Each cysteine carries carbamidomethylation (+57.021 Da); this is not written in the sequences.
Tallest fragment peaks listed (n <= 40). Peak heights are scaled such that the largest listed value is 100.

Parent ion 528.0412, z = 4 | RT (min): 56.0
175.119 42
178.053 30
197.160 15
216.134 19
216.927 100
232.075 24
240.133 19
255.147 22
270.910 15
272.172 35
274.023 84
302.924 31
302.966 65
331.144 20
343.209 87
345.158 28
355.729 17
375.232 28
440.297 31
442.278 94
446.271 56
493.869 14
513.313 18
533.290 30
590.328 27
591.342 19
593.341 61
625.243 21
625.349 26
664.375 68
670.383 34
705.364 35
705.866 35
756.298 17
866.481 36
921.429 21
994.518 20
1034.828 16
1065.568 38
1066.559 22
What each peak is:
175.119 → y1+ +R
375.232 → y3+ +SL
446.271 → y4+ +A
593.341 → y5+ +F
664.375 → y6+ +A
591.342 → y10++
440.297 → b4+
670.383 → b6+ +TE
Peptide: ARVITEEEKNFKAFASLR (prob. 0.90)
Monoisotopic mass: 2108.1378 Da
Error: -1.0 ppm
Share of listed intensity explained: 24%
Bond coverage: 8 of 17
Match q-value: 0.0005
Species: Homo sapiens
Stretches of unproven order: A1-I4, T5-E6, K9-K12, S16-L17

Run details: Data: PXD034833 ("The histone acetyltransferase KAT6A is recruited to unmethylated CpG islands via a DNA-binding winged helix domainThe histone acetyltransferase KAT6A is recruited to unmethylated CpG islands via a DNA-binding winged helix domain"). Derived from Homo sapiens. Sample conditions: strain: HEK293; material: cells; extract: FLAG immunoprecipitation. Protease used: trypsin. Data were collected with HCD fragmentation on Q Exactive HF.